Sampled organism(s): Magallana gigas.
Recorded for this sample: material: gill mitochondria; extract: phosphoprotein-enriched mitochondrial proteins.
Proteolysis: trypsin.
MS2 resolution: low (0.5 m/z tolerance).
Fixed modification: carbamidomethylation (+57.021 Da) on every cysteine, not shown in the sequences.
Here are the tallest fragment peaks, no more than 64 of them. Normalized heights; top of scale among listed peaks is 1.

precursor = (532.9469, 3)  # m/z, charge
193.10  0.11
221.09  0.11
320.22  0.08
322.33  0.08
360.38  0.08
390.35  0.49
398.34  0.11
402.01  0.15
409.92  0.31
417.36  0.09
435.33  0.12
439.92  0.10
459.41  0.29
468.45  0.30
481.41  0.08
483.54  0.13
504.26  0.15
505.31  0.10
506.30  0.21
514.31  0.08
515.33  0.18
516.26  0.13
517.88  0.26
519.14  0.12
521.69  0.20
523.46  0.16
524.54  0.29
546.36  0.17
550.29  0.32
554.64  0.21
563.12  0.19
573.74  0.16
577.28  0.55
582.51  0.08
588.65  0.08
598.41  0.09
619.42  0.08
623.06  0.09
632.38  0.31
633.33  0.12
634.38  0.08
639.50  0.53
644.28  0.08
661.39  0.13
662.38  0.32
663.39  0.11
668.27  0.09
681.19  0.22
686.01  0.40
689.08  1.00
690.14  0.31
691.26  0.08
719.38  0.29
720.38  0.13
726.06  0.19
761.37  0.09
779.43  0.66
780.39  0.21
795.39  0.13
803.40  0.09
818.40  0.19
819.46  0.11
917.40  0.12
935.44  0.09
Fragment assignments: {"504.26": "y4", "632.38": "y5 +Q", "779.43": "y6 +F", "390.35": "y6^2", "439.92": "y7^2 +V", "935.44": "y8 +G", "468.45": "y8^2", "517.88": "y9^2 +V", "639.50": "y12^2 +TAA", "689.08": "y13^2 +V", "221.09": "b2 +GY", "320.22": "b3 +V", "662.38": "b7", "719.38": "b8 +G", "360.38": "b8^2", "818.40": "b9 +V", "409.92": "b9^2", "483.54": "b10^2 +F", "661.39": "b13^2 +QEV", "726.06": "b14^2 +E", "193.10": "a2", "761.37": "y6-H2O or y14-H2O^2", "633.33": "y5 iso1", "663.39": "b7 iso1", "720.38": "b8 iso1", "780.39": "y6 iso1", "819.46": "b9 iso1"}
Top candidate: GYVTAAVGVFQEVEK
Confidence in the match: 0.99
Mods: none
Calculated monoisotopic mass: 1595.8195 Da
Precursor error: -0.4 ppm
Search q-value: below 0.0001
Neutral mass: 1595.819 Da
Residues the ladder does not order: G1-Y2, T4-A6, E12-V13